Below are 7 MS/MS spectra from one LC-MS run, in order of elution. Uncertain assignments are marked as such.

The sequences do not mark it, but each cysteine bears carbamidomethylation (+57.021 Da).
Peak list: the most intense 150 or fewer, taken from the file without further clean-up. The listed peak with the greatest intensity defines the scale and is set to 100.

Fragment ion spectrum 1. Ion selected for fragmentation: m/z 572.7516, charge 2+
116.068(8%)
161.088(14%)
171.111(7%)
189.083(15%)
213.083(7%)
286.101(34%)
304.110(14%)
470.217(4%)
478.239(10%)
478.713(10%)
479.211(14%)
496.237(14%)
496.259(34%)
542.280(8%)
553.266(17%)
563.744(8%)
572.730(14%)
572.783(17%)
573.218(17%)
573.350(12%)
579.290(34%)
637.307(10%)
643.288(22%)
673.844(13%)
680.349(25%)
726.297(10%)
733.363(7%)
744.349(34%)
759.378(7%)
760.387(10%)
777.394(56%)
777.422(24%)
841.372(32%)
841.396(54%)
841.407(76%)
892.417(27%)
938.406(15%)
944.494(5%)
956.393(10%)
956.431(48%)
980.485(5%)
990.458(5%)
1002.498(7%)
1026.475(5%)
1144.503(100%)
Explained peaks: 496.259 -> y4, 643.288 -> y5, 744.349 -> y6, 841.396 -> y7, 956.431 -> y8, 478.713 -> y8^2, 304.110 -> b3, 478.239 -> y4-H2O, 579.290 -> y5-CH4SO, 777.394 -> y7-CH4SO, 892.417 -> y8-CH4SO, 938.406 -> y8-H2O, 286.101 -> b3-H2O, 563.744 -> p-H2O^2, 1144.503 -> p
Assignment: TSDPTM[+15.9949]SSFR
Confidence: 90%
PTMs: oxidation on M6
Elemental formula: C46H73N13O19S
Observed mass: 1143.489 Da
Order taken from the database: T1-S2, S7-R10

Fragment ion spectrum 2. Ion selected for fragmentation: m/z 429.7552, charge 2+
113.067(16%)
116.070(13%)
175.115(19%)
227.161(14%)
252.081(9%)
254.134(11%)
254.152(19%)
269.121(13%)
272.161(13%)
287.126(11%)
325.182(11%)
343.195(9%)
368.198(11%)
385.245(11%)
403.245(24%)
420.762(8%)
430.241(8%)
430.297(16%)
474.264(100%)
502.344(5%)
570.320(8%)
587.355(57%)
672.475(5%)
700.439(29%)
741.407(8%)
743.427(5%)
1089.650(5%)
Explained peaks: 474.264 -> y4, 587.355 -> y5, 700.439 -> y6, 272.161 -> b3, 385.245 -> b4, 570.320 -> y5-NH3, 254.152 -> b3-H2O
Assignment: GTLLAVER
Confidence: 90%
PTMs: none
Elemental formula: C37H67N11O12
Observed mass: 857.496 Da
Order taken from the database: G1-T2, A5-R8

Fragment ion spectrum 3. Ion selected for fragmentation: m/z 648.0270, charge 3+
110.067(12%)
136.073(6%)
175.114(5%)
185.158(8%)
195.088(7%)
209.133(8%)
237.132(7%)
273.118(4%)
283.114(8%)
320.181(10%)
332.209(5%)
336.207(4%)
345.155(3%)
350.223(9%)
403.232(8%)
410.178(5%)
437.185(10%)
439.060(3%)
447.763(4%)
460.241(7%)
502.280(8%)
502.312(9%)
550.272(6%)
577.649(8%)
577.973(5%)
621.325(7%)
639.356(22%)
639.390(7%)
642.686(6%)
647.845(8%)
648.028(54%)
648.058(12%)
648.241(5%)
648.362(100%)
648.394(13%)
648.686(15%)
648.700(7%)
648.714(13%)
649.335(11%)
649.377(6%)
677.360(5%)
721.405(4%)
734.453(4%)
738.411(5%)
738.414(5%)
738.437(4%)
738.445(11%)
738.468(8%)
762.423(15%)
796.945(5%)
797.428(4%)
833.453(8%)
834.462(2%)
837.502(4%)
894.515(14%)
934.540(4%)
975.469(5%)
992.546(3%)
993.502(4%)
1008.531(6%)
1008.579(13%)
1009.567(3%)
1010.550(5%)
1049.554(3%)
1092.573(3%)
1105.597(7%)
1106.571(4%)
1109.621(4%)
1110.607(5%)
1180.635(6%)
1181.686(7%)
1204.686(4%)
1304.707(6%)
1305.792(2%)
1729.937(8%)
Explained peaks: 403.232 -> y3, 639.356 -> y5, 320.181 -> y5^2, 738.414 -> y6, 837.502 -> y7, 894.515 -> y8, 447.763 -> y8^2, 1109.621 -> y10, 1180.635 -> y11, 1729.937 -> y16, 350.223 -> b3, 762.423 -> b7, 833.453 -> b8, 273.118 -> y2-NH3, 721.405 -> y6-NH3, 1092.573 -> y10-NH3, 332.209 -> b3-H2O, 648.028 -> p^3, 648.362 -> p^3 M+1, 648.700 -> p^3 M+2, 834.462 -> b8 M+1
Assignment: VIHGNQIATNGVVHVIDR
Confidence: 99%
PTMs: none
Elemental formula: C84H140N28O25
Observed mass: 1941.059 Da
Order taken from the database: V1-I2, G4-I7, T9-N10, H14-V15, I16-R18

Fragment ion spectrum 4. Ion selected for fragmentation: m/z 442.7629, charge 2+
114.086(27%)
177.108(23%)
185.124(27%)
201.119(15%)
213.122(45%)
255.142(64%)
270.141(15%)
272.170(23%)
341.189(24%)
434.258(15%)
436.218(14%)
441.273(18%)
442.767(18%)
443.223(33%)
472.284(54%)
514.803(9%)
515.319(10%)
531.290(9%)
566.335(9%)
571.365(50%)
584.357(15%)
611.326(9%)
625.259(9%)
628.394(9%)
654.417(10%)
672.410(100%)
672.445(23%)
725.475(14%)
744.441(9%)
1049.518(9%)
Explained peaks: 672.410 -> y6, 213.122 -> b2, 270.141 -> b3, 341.189 -> b4
Assignment: [+42.0106]-GLGARGRR
Confidence: 90%
PTMs: acetylation on the N-terminus
Elemental formula: C35H65N17O10
Observed mass: 883.511 Da
Order taken from the database: G1-L2, R5-R8

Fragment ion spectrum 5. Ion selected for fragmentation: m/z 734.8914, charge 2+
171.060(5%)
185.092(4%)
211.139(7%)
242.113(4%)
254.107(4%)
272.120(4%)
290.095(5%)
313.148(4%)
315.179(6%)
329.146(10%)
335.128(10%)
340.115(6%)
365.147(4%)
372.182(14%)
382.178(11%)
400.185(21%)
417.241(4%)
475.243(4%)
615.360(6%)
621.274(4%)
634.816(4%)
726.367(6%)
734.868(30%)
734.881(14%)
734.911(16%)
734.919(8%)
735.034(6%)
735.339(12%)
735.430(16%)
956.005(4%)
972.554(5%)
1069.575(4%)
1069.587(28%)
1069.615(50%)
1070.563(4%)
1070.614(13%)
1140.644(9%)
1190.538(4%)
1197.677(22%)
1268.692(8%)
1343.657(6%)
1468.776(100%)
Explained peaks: 1069.615 -> y8, 1197.677 -> y9, 1268.692 -> y10, 272.120 -> b3, 400.185 -> b4, 382.178 -> b4-H2O, 1070.614 -> y8 M+1
Assignment: EAAQRYQYALKK
Confidence: 45%
Lower-ranked matches: RDQPAPSSPMVKR, probability 15%
More than one sequence is compatible with the scan.
Observed mass: 1467.768 Da

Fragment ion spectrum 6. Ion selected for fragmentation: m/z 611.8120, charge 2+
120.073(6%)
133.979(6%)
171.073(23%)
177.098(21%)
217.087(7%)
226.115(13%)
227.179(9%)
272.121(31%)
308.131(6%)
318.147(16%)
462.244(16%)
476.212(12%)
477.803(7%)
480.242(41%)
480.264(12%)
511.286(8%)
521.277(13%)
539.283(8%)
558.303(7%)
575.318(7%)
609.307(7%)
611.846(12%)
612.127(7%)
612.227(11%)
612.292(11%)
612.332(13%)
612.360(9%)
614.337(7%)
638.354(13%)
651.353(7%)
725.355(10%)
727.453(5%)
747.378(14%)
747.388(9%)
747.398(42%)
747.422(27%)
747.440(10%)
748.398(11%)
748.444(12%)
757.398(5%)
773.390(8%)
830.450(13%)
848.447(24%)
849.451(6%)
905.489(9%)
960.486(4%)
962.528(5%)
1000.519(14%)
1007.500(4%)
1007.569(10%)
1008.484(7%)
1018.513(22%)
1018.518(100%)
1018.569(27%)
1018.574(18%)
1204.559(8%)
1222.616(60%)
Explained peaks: 521.277 -> y4, 848.447 -> y7, 905.489 -> y8, 1018.569 -> y9, 318.147 -> b3, 830.450 -> y7-H2O, 1222.616 -> p, 849.451 -> y7 M+1
Assignment: M[+15.9949]GLGNGRRSMK
Confidence: 90%
PTMs: oxidation on M1
Elemental formula: C47H87N19O15S2
Observed mass: 1221.609 Da
Order taken from the database: M1-G2, N5-R7, R8-K11

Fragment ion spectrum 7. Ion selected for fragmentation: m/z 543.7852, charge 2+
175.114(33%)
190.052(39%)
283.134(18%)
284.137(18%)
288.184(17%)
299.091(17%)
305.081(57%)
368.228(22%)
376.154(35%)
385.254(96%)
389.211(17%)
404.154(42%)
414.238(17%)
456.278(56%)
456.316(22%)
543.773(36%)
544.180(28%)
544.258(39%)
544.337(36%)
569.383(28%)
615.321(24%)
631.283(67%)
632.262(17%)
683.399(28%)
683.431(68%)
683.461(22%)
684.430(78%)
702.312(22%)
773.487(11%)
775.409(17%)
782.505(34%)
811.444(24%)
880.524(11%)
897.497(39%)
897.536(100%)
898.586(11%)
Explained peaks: 385.254 -> y3, 569.383 -> y5, 683.431 -> y6, 782.505 -> y7, 897.497 -> y8, 190.052 -> b1, 305.081 -> b2, 404.154 -> b3, 631.283 -> b5, 702.312 -> b6, 368.228 -> y3-NH3, 376.154 -> a3
Assignment: [+42.0106]-M[+15.9949]DVNLAPLR
Confidence: 99%
PTMs: acetylation on the N-terminus and oxidation on M1
Elemental formula: C46H79N13O15S
Observed mass: 1085.556 Da
Order taken from the database: P7-R9

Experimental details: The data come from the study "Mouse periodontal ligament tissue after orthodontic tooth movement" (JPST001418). Sample: Mus musculus. The study profiles the extracellular matrix proteome of mouse molar periodontal ligament and how it changes under mechanical loading. Orthodontic tooth movement was induced with a coil spring for 14 days, the contralateral molar served as control, and the mesial (compression) and distal (tension) sides of the ligament were laser-microdissected and analysed separately. Recorded for this sample: strain: C57BL/6J; material: periodontal ligament, mesial side (compression); treatment: orthodontic tooth movement (Ni-Ti coil spring, 25 gf); time: 14 days. For digestion, trypsin was used. Spectrometer: TripleTOF 5600.